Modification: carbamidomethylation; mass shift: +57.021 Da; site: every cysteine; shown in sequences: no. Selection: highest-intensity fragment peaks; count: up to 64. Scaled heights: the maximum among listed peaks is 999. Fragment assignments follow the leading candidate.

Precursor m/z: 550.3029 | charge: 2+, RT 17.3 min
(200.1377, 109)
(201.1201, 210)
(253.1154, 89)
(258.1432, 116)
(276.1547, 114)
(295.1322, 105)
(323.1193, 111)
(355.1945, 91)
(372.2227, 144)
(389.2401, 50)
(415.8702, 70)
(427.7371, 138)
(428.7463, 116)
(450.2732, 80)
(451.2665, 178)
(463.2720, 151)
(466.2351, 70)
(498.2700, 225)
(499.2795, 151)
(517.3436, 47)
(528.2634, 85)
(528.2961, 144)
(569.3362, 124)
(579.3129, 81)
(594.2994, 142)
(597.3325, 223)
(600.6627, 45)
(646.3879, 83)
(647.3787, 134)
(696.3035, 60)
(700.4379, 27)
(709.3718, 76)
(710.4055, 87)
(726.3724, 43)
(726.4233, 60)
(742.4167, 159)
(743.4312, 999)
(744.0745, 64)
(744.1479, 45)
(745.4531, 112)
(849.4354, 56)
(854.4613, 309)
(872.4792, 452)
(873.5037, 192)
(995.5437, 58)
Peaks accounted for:
y6 743.4312
y7 872.4792
y7-H2O 854.4613
int(PEKLE) 597.3325
y6 2+ 372.2227
y7-H2O 2+ 427.7371
y2-H2O 258.1432
y2 276.1547
a2 200.1377
y5 646.3879
y6-NH3 726.4233
y3 389.2401
y4 517.3436
Peptide call: NIEPEKLEK
Estimated confidence: high
Modifications: none; Elemental formula: C48H82N12O17; Precursor error: -0.8 ppm; Bonds covered: 6 of 8; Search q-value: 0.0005; Order not fixed by the main ion series: N1-I2, E8-K9

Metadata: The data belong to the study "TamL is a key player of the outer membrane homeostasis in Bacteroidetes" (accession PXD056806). The sample derives from Flavobacterium johnsoniae. Sample conditions: medium: CYE medium. The proteins had been digested by trypsin. Instrument | timsTOF Pro.